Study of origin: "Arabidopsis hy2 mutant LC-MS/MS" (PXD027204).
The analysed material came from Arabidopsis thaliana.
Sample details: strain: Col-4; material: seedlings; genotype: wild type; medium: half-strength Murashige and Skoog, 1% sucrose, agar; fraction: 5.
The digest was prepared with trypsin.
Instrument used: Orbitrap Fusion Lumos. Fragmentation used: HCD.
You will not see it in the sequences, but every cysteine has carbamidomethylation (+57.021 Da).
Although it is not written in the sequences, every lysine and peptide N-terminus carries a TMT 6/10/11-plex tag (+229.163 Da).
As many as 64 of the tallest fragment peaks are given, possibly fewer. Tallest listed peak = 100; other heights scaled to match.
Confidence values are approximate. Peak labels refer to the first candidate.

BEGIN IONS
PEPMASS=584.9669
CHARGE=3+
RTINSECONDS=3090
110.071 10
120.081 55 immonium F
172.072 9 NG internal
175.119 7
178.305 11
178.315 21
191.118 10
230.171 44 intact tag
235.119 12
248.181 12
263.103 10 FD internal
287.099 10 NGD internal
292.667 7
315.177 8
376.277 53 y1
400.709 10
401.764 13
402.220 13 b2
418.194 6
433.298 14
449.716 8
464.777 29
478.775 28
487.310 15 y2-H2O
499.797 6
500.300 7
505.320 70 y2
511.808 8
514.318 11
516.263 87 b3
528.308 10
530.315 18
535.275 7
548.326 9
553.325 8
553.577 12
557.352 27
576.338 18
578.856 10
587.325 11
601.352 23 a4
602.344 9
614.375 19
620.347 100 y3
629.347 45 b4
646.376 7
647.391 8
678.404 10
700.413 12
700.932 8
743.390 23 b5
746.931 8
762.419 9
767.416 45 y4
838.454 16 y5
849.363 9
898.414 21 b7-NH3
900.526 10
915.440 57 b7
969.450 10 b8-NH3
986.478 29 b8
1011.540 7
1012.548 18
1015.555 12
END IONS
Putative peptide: GDNINGDAFDEK
Probability: 99%
Other contenders: nothing close
Elemental formula: C69[13C]8H119N17[15N]2O27 | Theoretical neutral mass: 1751.8732 Da | Error: +3.2 ppm | Matched intensity: 59% | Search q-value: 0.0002 | Observed mass: 1751.879 Da
Further peaks fit a co-eluting peptide: VIDPHTVDVDGK, charge 3, m/z 585.00; its peaks: y2 433.30, y3 548.33, b3 557.35, y4 647.39, y5 762.42